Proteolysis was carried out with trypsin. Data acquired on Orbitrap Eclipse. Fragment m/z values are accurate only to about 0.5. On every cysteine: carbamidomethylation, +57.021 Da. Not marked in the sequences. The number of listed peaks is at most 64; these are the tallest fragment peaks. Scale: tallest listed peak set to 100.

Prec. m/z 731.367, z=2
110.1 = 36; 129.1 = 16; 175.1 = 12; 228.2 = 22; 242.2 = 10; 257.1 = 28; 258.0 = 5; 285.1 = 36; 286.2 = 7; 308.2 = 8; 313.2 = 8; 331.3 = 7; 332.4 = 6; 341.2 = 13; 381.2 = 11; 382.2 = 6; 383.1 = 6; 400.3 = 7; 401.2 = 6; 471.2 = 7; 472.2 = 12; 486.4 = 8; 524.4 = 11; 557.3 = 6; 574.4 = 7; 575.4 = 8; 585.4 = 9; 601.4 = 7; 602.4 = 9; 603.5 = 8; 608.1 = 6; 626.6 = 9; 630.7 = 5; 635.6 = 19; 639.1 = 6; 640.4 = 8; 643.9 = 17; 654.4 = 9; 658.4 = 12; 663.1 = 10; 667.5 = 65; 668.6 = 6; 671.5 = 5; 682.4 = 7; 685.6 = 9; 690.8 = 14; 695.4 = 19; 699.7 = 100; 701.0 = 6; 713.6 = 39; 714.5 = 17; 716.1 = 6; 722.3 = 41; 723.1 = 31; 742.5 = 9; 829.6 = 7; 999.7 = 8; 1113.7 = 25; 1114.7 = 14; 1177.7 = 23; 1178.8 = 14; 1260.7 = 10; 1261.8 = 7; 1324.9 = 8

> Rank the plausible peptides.
HFNSM[Oxidation]SGPATLRK
Probability: 99%
Not ruled out: -

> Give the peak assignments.
685.6 → y(6)
742.5 → y(7)
829.6 → y(8)
1177.7 → y(11)
663.1 → y(12)^2+
285.1 → b(2)
486.4 → b(4)
658.4 → b(12)^2+
129.1 → y(1)-H2O
381.2 → b(3)-H2O
257.1 → a(2)
722.3 → precursor-H2O^2+
1178.8 → y(11) isotope

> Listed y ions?
y6, y7, y8, y11 and y12.

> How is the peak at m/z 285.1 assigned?
The ion observed at m/z 285.1 is b(2). It represents the first 2 residues (HF), charge 1+.

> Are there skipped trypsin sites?
n = 1; after R12.